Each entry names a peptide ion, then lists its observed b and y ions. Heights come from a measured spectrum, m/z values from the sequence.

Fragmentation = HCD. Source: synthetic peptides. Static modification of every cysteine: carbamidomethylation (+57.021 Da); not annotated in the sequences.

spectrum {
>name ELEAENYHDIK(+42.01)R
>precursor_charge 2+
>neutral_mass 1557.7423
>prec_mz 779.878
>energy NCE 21
# M/Z	I	annotation
175.119	220	y1
243.134	140	b2
345.224	170	y2
372.177	160	b3
443.214	110	b4
458.309	240	y3
494.254	110	y7(2+)
558.775	110	y8(2+)
572.256	170	b5
573.336	510	y4
594.294	1000	y9(2+)
658.815	760	y10(2+)
686.299	90	b6
710.394	680	y5
715.357	340	y11(2+)
849.362	180	b7
873.458	320	y6
986.421	270	b8
987.501	620	y7
1101.448	190	b9
1116.543	300	y8
1187.580	270	y9
1214.532	150	b10
1316.623	130	y10
1384.638	150	b11
}

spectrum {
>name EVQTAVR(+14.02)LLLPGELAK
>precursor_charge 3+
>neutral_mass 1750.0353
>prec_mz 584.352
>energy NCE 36
# M/Z	I	annotation
147.113	320	y1
218.150	380	y2
229.118	110	b2
307.679	210	y6(2+)
331.234	270	y3
357.177	10	b3
460.277	50	y4
517.298	130	y5
562.364	80	y10(2+)
611.898	220	y11(2+)
614.351	1000	y6
647.416	330	y12(2+)
697.940	690	y13(2+)
727.435	210	y7
761.969	490	y14(2+)
811.504	20	y15(2+)
840.519	50	y8
953.603	40	y9
1024.615	20	b9
1137.699	20	b10
}

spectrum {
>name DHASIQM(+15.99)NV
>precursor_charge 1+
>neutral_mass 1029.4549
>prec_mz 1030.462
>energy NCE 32
# M/Z	I	annotation
232.129	90	y2
253.093	780	b2
324.130	980	b3
379.165	200	y3
411.162	1000	b4
507.223	170	y4
524.246	360	b5
652.305	680	b6
799.340	250	b7
913.383	160	b8
915.435	80	y8
}

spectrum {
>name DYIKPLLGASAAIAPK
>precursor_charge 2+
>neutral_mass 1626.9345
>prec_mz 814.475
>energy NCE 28
# M/Z	I	annotation
147.113	24	y1
244.166	452	y2
279.098	643	b2
315.203	167	y3
392.182	310	b3
428.287	24	y4
520.277	24	b4
554.840	71	y12(2+)
600.835	48	b12(2+)
617.329	24	b5
618.887	381	y13(2+)
657.393	48	y7
675.429	48	y14(2+)
728.430	24	y8
730.413	24	b6
756.961	71	y15(2+)
785.452	214	y9
843.497	48	b7
898.536	71	y10
1011.620	48	y11
1108.672	1000	y12
1200.662	48	b12
1236.767	48	y13
}

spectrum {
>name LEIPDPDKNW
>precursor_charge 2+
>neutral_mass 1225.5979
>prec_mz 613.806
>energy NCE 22
# M/Z	I	annotation
205.097	60	y1
243.134	900	b2
319.140	30	y2
356.218	370	b3
436.201	260	y7(2+)
447.235	20	y3
492.743	320	y8(2+)
568.298	30	b5
659.315	160	y5
774.342	30	y6
871.394	1000	y7
908.472	30	b8
984.479	100	y8
1022.515	50	b9
}

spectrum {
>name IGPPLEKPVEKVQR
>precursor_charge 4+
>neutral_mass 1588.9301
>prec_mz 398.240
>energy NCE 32
# M/Z	I	annotation
171.113	80	b2
175.119	70	y1
265.674	20	y4(2+)
285.840	50	y7(3+)
303.178	70	y2
330.195	10	y5(2+)
365.218	20	b4
379.730	30	y6(2+)
402.246	140	y3
409.247	20	y10(3+)
428.256	260	y7(2+)
441.598	280	y11(3+)
473.949	240	y12(3+)
492.303	180	y8(2+)
492.956	20	y13(3+)
530.341	150	y4
556.825	130	y9(2+)
613.367	210	y10(2+)
659.383	190	y5
661.893	1000	y11(2+)
758.452	70	y6
855.505	790	y7
983.600	80	y8
1112.642	90	y9
1225.726	10	y10
}

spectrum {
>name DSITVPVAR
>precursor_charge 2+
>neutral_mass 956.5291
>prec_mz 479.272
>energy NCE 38
# M/Z	I	annotation
175.119	210	y1
203.066	140	b2
221.642	60	y4(2+)
246.156	40	y2
316.150	40	b3
345.224	20	y3
417.198	50	b4
442.277	1000	y4
541.346	290	y5
642.393	980	y6
755.477	110	y7
}

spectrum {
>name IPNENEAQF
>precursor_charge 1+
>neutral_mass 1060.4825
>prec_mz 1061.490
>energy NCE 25
# M/Z	I	annotation
211.144	70	b2
294.145	70	y2
325.187	50	b3
365.182	20	y3
454.230	210	b4
494.225	20	y4
568.273	250	b5
608.267	50	y5
697.315	770	b6
737.310	40	y6
768.352	790	b7
851.353	100	y7
896.411	1000	b8
948.406	590	y8
}

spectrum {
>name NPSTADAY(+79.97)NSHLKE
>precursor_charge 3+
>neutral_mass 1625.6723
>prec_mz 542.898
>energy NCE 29
# M/Z	I	annotation
148.060	134	y1
212.103	358	b2
276.155	298	y2
299.135	60	b3
389.239	105	y3
485.705	134	y7(2+)
521.224	582	y8(2+)
578.737	940	y9(2+)
613.330	90	y5
614.256	1000	y10(2+)
664.780	567	y11(2+)
708.296	418	y12(2+)
756.822	119	y13(2+)
970.403	105	y7
1041.440	90	y8
1156.467	239	y9
1227.504	105	y10
}

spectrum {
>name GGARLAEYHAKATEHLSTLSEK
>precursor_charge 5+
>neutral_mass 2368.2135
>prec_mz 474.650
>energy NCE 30
# M/Z	I	annotation
115.050	150	b2
147.113	430	y1
171.598	80	b4(2+)
228.140	60	b5(2+)
263.658	80	b6(2+)
276.155	170	y2
342.188	220	b4
363.187	860	y3
409.219	70	b12(3+)
455.272	110	b5
457.751	170	y8(2+)
476.271	260	y4
478.241	130	b9(2+)
513.759	80	b10(2+)
517.942	180	y14(3+)
522.272	710	y9(2+)
531.602	910	b15(3+)
569.297	280	b16(3+)
572.297	320	y15(3+)
572.796	90	y10(2+)
577.319	410	y5
577.807	80	b11(2+)
598.308	420	b17(3+)
608.314	190	y11(2+)
613.325	110	b12(2+)
615.311	280	y16(3+)
638.990	130	y17(3+)
655.352	300	b7
664.351	1000	y6
672.362	180	y12(2+)
707.880	330	y13(2+)
776.410	100	y14(2+)
777.435	390	y7
818.416	90	b8
}

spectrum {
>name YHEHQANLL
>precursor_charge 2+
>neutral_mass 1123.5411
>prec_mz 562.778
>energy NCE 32
# M/Z	I	annotation
132.102	60	y1
245.186	130	y2
301.130	270	b2
348.148	280	b5(2+)
383.667	340	b6(2+)
430.172	110	b3
440.688	1000	b7(2+)
481.246	10	y8(2+)
497.230	180	b8(2+)
567.231	160	b4
695.290	120	b5
766.327	170	b6
824.426	20	y7
880.370	490	b7
993.454	60	b8
}

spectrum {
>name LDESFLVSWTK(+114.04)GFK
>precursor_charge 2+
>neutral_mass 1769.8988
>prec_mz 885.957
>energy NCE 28
# M/Z	I	annotation
147.113	50	y1
229.118	110	b2
351.203	90	y3
358.161	100	b3
445.193	120	b4
592.261	170	b5
593.341	80	y4
663.864	20	y10(2+)
694.388	150	y5
705.345	160	b6
707.380	30	y11(2+)
771.901	40	y12(2+)
804.414	100	b7
829.415	90	y13(2+)
880.468	190	y6
967.500	1000	y7
1066.568	620	y8
1178.573	30	b10
1179.652	400	y9
1326.720	130	y10
1413.753	80	y11
}

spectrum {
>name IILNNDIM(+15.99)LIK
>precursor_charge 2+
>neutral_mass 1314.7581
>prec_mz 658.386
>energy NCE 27
# M/Z	I	annotation
147.113	140	y1
227.175	670	b2
260.197	60	y2
340.259	80	b3
373.281	50	y3
454.302	20	b4
488.760	40	y8(2+)
520.316	80	y4
545.302	270	y9(2+)
568.345	10	b5
601.844	70	y10(2+)
633.400	90	y5
683.372	20	b6
748.427	90	y6
862.470	250	y7
943.492	50	b8
976.513	560	y8
1056.576	30	b9
1089.597	1000	y9
1169.660	20	b10
1202.681	60	y10
}

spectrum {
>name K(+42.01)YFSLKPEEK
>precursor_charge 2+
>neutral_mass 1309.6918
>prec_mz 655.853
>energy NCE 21
# M/Z	I	annotation
147.113	180	y1
276.155	510	y2
334.176	530	b2
481.245	300	b3
489.269	110	y8(2+)
502.251	730	y4
568.277	50	b4
570.800	60	y9(2+)
582.800	50	b9(2+)
630.346	300	y5
681.361	190	b5
743.430	180	y6
809.456	180	b6
830.462	430	y7
977.530	1000	y8
1035.551	450	b8
1140.594	100	y9
1164.594	200	b9
}